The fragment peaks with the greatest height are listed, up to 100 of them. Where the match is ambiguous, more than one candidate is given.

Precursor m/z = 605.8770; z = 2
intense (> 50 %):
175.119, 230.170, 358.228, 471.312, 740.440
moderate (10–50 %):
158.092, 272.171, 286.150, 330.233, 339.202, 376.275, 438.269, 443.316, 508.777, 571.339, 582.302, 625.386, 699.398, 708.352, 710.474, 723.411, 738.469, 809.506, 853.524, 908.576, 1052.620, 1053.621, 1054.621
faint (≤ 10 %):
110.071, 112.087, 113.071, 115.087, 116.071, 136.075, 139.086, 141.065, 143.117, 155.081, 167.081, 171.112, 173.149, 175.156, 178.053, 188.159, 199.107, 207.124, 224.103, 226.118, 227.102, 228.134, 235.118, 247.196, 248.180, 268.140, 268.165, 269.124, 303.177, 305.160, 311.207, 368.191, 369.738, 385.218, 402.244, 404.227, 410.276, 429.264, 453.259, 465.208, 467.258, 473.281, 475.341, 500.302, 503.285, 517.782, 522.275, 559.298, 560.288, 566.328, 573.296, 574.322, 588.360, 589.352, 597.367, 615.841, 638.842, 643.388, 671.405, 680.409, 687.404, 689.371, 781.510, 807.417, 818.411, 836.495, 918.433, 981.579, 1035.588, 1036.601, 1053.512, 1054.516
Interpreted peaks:
175.119 → y1 +R
303.177 → y2 +Q
402.244 → y3 +V
473.281 → y4 +A
643.388 → y6 +GL
740.440 → y7 +P
853.524 → y8 +L
358.228 → b1 +(tmt)-Q
471.312 → b2 +L
625.386 → b4 +PG
738.469 → b5 +L
809.506 → b6 +A
908.576 → b7 +V
158.092 → y1-17
286.150 → y2-17
385.218 → y3-17
723.411 → y7-17
836.495 → y8-17
330.233 → a1
443.316 → a2
710.474 → a5
781.510 → a6
597.367 → p-17^2
143.117 → internal GL-28
155.081 → internal PG
171.112 → internal GL
228.134 → internal VQ
268.165 → internal LPG
339.202 → internal PGLA
438.269 → internal PGLAV
566.328 → internal PGLAVQ
112.087 → imm(R-17)
230.170 → tag ion
Proposed sequence: (tmt)-QLPGLAVQR
Probability: 99%
Runners-up: n/a
Precursor mass error: -0.2 ppm | Share of listed intensity explained: 58% | Bonds covered: 8 of 8 | Precursor neutral mass: 1209.739 Da
Probable second peptide in the scan: (tmt)-YEWVQTR [z=2] - y3 404.227, b2 522.275, y5 689.371, b3 708.352, b4 807.417, y6 818.411

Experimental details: Proteolysis was carried out with trypsin.